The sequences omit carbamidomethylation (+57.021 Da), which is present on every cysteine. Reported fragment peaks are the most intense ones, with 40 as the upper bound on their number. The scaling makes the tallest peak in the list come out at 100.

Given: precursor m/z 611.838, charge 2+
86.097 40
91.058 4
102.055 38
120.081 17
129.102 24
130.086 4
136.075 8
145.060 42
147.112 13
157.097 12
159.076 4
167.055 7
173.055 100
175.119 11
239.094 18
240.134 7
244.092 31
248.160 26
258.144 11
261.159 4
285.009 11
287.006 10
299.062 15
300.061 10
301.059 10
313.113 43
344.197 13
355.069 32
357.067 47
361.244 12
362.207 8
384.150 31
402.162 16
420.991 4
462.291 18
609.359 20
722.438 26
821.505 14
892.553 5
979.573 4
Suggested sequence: [Carbamyl]-EASAVLFTITK (confidence 0.99)
Modified residues: carbamylation on the N-terminus | Calculated monoisotopic mass: 1221.6605 Da | Matched intensity: 74% | Bond coverage: 10 of 10 | Source protein: Ribosomal protein S6 kinase alpha-3 (RPS6KA3, P51812) | Residues: 515-525 | Protein's organism: Homo sapiens | Order not shown by the fragments: none
Ion assignments: 173.055: b1; 313.113: b3-H2O; 145.060: a1; 86.097: imm(L/I); 102.055: imm(E); 384.150: b4-H2O; 244.092: b2; 248.160: y2; 722.438: y6; 129.102: y1-H2O; 609.359: y5; 462.291: y4; 120.081: imm(F); 402.162: b4; 821.505: y7; 147.112: y1; 344.197: int(LFT-H2O); 361.244: y3; 258.144: int(SAV); 362.207: int(LFT); 240.134: int(SAV-H2O); 892.553: y8; 979.573: y9; 159.076: int(AS); 130.086: y1-NH3; 261.159: int(LF)

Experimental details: This one is from Homo sapiens. Sample conditions: material: lung tissue; clinical group: lung squamous cell carcinoma tumor; method: label-free LC-MS/MS, Q Exactive, basic reversed-phase fractionation; fraction: bRPLC fraction 12. Proteolysis was carried out with trypsin. MS2 fragmentation method: HCD.